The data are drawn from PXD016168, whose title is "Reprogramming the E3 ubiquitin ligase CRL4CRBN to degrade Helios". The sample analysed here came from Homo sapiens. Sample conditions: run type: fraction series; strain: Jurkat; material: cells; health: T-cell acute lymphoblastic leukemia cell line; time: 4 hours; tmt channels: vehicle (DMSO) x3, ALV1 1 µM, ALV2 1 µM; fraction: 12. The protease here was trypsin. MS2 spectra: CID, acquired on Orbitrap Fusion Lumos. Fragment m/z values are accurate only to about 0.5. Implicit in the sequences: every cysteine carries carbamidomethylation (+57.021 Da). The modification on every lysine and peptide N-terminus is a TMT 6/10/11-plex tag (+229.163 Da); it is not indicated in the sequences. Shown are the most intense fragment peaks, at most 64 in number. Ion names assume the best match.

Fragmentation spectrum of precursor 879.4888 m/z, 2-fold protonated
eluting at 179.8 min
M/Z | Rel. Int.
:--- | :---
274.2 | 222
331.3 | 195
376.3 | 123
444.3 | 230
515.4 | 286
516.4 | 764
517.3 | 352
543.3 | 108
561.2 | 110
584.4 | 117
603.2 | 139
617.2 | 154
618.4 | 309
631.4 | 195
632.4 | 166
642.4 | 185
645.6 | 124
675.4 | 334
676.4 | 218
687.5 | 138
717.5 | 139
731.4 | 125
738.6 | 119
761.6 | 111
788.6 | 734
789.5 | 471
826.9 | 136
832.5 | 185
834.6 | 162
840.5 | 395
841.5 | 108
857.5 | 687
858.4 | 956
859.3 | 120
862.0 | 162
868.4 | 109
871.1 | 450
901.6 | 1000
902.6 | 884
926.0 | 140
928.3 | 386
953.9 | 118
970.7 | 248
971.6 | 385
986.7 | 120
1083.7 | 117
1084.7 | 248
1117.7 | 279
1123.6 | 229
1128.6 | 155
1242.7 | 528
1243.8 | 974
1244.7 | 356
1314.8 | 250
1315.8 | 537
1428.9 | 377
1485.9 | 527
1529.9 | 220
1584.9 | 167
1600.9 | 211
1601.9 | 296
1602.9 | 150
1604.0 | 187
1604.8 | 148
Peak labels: y2 +VR at 274.2, y4 +LE at 516.4, y5 +D at 631.4, y7 +PE at 857.5, y8 +L at 970.7, y9 +L at 1083.7, y10 +C at 1243.8, y11 +A at 1314.8, b1 +T at 331.3, b2 +I at 444.3, b3 +A at 515.4, b4 +C at 675.4, b5 +L at 788.6, b6 +L at 901.6, b9 +PED at 1242.7, y4 iso1 at 517.3, b5 iso1 at 789.5, y10 iso1 at 1244.7
Assignment: TIACLLPEDLEVR
Match probability: 99%
PTMs: only the fixed ones; Molecular formula: C74[13C]4H133N18[15N]O24S; Theoretical neutral mass: 1756.9596 Da; Error: +2.0 ppm; Explained intensity: 42%; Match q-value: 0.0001; Precursor neutral mass: 1756.963 Da; Order not fixed by the main ion series: P7-E8, L10-E11, V12-R13